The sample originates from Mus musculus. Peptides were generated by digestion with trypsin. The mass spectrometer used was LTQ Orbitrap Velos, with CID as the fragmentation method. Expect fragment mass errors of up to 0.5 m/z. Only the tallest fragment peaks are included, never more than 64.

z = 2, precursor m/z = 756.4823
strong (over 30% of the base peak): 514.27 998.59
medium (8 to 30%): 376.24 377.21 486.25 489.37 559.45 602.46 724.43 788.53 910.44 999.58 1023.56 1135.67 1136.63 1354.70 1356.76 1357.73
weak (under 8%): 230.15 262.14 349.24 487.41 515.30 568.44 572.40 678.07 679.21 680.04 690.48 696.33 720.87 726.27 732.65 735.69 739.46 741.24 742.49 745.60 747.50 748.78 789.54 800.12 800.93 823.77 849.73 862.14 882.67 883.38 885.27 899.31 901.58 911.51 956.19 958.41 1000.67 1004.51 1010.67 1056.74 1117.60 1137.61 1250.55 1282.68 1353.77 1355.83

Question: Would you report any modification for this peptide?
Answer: Yes, the following: a TMT 6/10/11-plex tag on the N-terminus and a TMT 6/10/11-plex tag on K8.

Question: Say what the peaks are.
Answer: 376.24 -> y1 +K(+229.16); 489.37 -> y2 +I; 602.46 -> y3 +L; 788.53 -> y4 +W; 901.58 -> y5 +L; 998.59 -> y6 +P; 1135.67 -> y7 +H; 568.44 -> y7 2+; 377.21 -> b1 +(+229.16)-F; 514.27 -> b2 +H; 724.43 -> b4 +PL; 910.44 -> b5 +W; 1023.56 -> b6 +L; 349.24 -> a1; 486.25 -> a2; 747.50 -> precursor-H2O 2+; 515.30 -> b2 M+1; 789.54 -> y4 M+1; 911.51 -> b5 M+1; 999.58 -> y6 M+1

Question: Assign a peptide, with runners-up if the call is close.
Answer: (+229.16)-FHPLWLIK(+229.16) 0.99

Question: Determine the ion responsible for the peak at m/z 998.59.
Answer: The ion observed at m/z 998.59 is y6. It represents the last 6 residues (PLWLIK), charge 1+.

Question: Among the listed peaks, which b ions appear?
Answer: b1, b2, b4, b5 and b6.

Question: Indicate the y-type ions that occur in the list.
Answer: y1, y2, y3, y4, y5, y6 and y7.